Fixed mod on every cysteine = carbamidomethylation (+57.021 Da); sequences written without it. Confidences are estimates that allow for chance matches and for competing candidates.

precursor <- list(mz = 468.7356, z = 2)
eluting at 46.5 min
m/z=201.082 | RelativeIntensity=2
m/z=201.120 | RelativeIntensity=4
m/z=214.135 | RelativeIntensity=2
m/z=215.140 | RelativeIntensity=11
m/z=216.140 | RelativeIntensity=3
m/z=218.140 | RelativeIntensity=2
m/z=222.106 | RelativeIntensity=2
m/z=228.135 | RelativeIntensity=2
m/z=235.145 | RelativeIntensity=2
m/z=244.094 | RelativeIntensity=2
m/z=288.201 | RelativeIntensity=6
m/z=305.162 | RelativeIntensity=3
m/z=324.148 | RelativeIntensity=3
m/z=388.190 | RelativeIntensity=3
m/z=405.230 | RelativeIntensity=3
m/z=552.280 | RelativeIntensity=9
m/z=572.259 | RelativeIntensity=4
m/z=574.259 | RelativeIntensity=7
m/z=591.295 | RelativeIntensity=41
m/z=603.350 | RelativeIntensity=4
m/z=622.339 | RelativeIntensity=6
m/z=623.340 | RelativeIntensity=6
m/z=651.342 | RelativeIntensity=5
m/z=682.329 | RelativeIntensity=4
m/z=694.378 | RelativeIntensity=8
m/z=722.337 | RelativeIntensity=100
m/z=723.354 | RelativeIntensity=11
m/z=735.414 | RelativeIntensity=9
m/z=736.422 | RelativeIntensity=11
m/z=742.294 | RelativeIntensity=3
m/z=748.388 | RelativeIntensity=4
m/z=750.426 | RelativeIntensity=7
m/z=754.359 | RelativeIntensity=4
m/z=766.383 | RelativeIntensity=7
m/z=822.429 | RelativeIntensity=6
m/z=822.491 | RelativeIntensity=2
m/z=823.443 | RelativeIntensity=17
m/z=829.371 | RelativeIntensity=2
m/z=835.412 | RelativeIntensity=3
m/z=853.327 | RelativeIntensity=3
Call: TLMGEVMR
Match confidence: 95%
Modified residues: none | Formula: C38H69N11O12S2 | Calculated mass: 935.4569 Da | Precursor mass error: -0.2 ppm | Intensity explained: 46% | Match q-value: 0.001 | Order not shown by the fragments: T1-L2, G4-E5, V6-R8
Fragment matches:
m/z=201.082 | RelativeIntensity=2 | id=unknown
m/z=201.120 | RelativeIntensity=4 | id=unknown
m/z=214.135 | RelativeIntensity=2 | id=unknown
m/z=215.140 | RelativeIntensity=11 | id=b2+
m/z=216.140 | RelativeIntensity=3 | id=unknown
m/z=218.140 | RelativeIntensity=2 | id=unknown
m/z=222.106 | RelativeIntensity=2 | id=unknown
m/z=228.135 | RelativeIntensity=2 | id=unknown
m/z=235.145 | RelativeIntensity=2 | id=unknown
m/z=244.094 | RelativeIntensity=2 | id=unknown
m/z=288.201 | RelativeIntensity=6 | id=unknown
m/z=305.162 | RelativeIntensity=3 | id=unknown
m/z=324.148 | RelativeIntensity=3 | id=unknown
m/z=388.190 | RelativeIntensity=3 | id=unknown
m/z=405.230 | RelativeIntensity=3 | id=y3+
m/z=552.280 | RelativeIntensity=9 | id=unknown
m/z=572.259 | RelativeIntensity=4 | id=unknown
m/z=574.259 | RelativeIntensity=7 | id=unknown
m/z=591.295 | RelativeIntensity=41 | id=y5+
m/z=603.350 | RelativeIntensity=4 | id=unknown
m/z=622.339 | RelativeIntensity=6 | id=unknown
m/z=623.340 | RelativeIntensity=6 | id=unknown
m/z=651.342 | RelativeIntensity=5 | id=unknown
m/z=682.329 | RelativeIntensity=4 | id=unknown
m/z=694.378 | RelativeIntensity=8 | id=unknown
m/z=722.337 | RelativeIntensity=100 | id=y6+
m/z=723.354 | RelativeIntensity=11 | id=unknown
m/z=735.414 | RelativeIntensity=9 | id=unknown
m/z=736.422 | RelativeIntensity=11 | id=unknown
m/z=742.294 | RelativeIntensity=3 | id=unknown
m/z=748.388 | RelativeIntensity=4 | id=unknown
m/z=750.426 | RelativeIntensity=7 | id=unknown
m/z=754.359 | RelativeIntensity=4 | id=unknown
m/z=766.383 | RelativeIntensity=7 | id=unknown
m/z=822.429 | RelativeIntensity=6 | id=unknown
m/z=822.491 | RelativeIntensity=2 | id=unknown
m/z=823.443 | RelativeIntensity=17 | id=unknown
m/z=829.371 | RelativeIntensity=2 | id=unknown
m/z=835.412 | RelativeIntensity=3 | id=unknown
m/z=853.327 | RelativeIntensity=3 | id=unknown

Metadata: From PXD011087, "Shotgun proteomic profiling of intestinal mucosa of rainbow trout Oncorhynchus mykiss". Sampled organism(s): Oncorhynchus mykiss. The digestion used trypsin. Measurements were performed with TripleTOF 5600 as the instrument.